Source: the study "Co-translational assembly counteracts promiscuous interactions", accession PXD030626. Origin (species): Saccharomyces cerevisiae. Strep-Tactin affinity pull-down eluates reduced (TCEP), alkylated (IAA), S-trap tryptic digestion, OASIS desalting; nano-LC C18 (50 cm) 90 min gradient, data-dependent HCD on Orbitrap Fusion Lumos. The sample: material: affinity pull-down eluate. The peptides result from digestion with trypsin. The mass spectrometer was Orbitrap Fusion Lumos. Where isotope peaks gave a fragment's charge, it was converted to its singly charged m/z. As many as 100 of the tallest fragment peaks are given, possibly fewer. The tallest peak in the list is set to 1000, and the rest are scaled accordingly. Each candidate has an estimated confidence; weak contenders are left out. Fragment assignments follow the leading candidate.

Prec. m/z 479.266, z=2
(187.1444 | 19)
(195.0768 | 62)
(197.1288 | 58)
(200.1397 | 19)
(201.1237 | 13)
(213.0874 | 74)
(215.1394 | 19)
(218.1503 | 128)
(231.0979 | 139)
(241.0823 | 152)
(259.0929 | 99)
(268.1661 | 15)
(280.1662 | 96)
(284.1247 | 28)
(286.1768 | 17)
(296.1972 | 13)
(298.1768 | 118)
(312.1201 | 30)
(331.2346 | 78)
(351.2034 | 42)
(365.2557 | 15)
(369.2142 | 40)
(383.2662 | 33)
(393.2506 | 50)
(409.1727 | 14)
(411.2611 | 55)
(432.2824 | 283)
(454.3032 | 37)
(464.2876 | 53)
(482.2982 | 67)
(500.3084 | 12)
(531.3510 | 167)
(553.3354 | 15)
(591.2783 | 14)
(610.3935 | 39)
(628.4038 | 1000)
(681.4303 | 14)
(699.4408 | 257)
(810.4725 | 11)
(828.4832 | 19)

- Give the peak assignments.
  int. TI-CO at 187.14, int. PV at 197.13, y2-H2O at 200.14, y2-NH3 at 201.12, int. TI at 215.14, y2 at 218.15, a2 at 231.10, b2-H2O at 241.08, b2 at 259.09, int. APV at 268.17, int. PVT-H2O at 280.17, int. TIA at 286.18, int. PVT at 298.18, b3-H2O at 312.12, y3 at 331.23, int. APVT at 369.21, b4-H2O at 409.17, int. PVTI at 411.26, y4 at 432.28, int. PVTIA at 482.30, y5 at 531.35, y6-H2O at 610.39, y6 at 628.40, y7-H2O at 681.43, y7 at 699.44, y8-H2O at 810.47, y8 at 828.48

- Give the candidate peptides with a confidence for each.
  EEAPVTIAK
Posterior probability: 99%
Other possibilities: none found

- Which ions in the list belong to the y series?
  y2, y3, y4, y5, y6, y7 and y8.

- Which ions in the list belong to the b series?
  b2.